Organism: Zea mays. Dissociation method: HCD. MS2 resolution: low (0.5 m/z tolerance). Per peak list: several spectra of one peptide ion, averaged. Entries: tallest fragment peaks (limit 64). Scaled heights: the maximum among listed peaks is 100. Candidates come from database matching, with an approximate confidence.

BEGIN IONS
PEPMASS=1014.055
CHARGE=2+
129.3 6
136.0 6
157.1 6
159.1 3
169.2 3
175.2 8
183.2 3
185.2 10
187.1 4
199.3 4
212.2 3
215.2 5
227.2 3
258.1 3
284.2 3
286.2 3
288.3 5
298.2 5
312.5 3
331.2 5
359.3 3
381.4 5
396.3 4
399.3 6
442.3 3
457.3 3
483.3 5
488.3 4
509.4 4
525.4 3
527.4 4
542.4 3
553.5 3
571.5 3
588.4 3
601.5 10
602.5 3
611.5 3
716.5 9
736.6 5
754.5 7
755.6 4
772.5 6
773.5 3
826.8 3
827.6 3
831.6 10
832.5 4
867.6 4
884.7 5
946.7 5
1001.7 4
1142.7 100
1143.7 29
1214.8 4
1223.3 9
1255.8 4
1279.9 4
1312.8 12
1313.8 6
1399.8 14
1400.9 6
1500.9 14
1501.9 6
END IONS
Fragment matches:
175.2 y1
288.3 y2
488.3 y4
601.5 y5
716.5 y6
831.6 y7
946.7 y8
1142.7 y10
1255.8 y11
1312.8 y12
1399.8 y13
1500.9 y14
185.2 b2
298.2 b3
399.3 b4
527.4 b5
772.5 b8
381.4 b4-H2O
509.4 b5-H2O
611.5 b6-NH3
754.5 b8-H2O
867.6 b9-H2O
602.5 y5 isotope
773.5 b8 isotope
832.5 y7 isotope
1143.7 y10 isotope
1313.8 y12 isotope
1400.9 y13 isotope
1501.9 y14 isotope
Best hit: ALLTQTSGIPVDDDLSIIR - very high, 99%
Monoisotopic mass: 2026.0946 Da
Bond coverage: 15 of 18
Order not shown by the fragments: A1-L2, P10-V11, S16-I17